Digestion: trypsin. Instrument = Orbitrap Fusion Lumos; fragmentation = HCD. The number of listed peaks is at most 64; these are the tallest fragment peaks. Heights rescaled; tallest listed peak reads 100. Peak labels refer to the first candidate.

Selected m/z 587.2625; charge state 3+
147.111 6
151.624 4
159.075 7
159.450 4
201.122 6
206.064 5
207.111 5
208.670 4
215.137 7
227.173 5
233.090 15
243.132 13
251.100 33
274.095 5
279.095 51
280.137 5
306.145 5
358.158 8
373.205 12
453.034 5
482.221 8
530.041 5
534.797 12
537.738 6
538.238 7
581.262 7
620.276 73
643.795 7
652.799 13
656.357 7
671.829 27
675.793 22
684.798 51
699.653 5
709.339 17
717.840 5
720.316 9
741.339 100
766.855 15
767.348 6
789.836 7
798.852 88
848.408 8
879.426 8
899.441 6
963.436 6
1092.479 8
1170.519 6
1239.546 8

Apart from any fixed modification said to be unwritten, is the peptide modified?
Yes, it is modified: oxidation on M10.

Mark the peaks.
y1 (147.111); y3 (373.205); y6 (720.316); y7 (848.408); y8 (963.436); y8++ (482.221); y9 (1092.479); y10 (1239.546); y10++ (620.276); y11++ (684.798); y12++ (741.339); y13++ (798.852); b2 (279.095); y8-CH4SO (899.441); y9-H2O++ (537.738); y11-CH4SO++ (652.799); y11-H2O++ (675.793); y12-CH4SO++ (709.339); y13-CH4SO++ (766.855); a2 (251.100); internal-IE-CO (215.137); internal-IE (243.132); internal-DIE (358.158); y9-H2O++ M+1 (538.238)

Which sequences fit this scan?
YDIEFEDKEM[+15.9949]APEK
Conf.: 99%

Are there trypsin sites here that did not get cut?
1 left uncut: after K8.

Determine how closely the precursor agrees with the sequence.
Theoretical m/z = 587.2626, thus error = -0.1 ppm.

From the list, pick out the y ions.
y1, y3, y6, y7, y8, y9, y10, y11, y12 and y13.

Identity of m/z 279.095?
The peak at m/z 279.095 comes from b2, that is, the first 2 residues (YD), charge 1+.